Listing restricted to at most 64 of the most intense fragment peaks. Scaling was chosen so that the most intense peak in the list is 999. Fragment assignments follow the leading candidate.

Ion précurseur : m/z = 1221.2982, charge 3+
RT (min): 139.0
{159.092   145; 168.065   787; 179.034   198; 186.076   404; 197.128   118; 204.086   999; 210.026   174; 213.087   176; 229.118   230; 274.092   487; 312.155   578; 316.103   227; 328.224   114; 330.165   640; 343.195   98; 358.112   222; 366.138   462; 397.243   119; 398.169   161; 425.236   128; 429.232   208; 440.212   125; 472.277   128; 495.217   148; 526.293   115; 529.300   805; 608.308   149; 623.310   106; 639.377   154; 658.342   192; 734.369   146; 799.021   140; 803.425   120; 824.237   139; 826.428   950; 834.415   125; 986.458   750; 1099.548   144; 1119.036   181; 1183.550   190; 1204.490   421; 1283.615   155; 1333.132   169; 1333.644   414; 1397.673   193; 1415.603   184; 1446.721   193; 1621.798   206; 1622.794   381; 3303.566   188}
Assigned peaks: 472.277: y4, 529.300: y5 +G, 658.342: y6 +E, 826.428: y8 +PA, 986.458: y9 +C[Carbamidomethyl], 1099.548: y10 +L, 1621.798: y15, 1119.036: y21++, 1183.550: y22++ +E, 1283.615: y24++ +EA, 1333.132: y25++ +V, 229.118: b2 +ID, 330.165: b3 +T, 312.155: b3-H2O, 425.236: b4-H2O, 328.224: internal-TLL, 343.195: internal-QTL, 429.232: internal-DTIV, 1333.644: y25++ isotope, 1622.794: y15 isotope
Candidate: IDTIVQTLLVEAEGTQETVSHNALLC[Carbamidomethyl]PAEGPVEK
Probability: 90%
Could also be: none in contention
PTMs: carbamidomethylation on C26; Calculated monoisotopic mass: 3660.8557 Da; Mass error: +4.7 ppm; Intensity explained: 48%; Bond coverage: 13 of 33; Source protein: Alpha-2-macroglobulin (LOC106580937, A0ABM3DLD8); Location: 923-956; Taxon: Salmo salar; Neutral mass: 3660.873 Da; Order not shown by the fragments: I1-D2, I4-L9, E11-A12, G14-V19, S20-L24, P27-A28, P31-K34

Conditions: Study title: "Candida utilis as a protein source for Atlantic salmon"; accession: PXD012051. The sample was sourced from Salmo salar. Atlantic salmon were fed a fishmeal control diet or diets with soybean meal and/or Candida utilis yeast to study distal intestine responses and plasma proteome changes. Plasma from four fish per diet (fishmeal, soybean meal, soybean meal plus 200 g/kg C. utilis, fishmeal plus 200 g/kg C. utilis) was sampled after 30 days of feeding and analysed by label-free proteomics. Conditions of this sample: material: blood plasma. The peptides result from digestion with trypsin. Spectrometer: Q Exactive.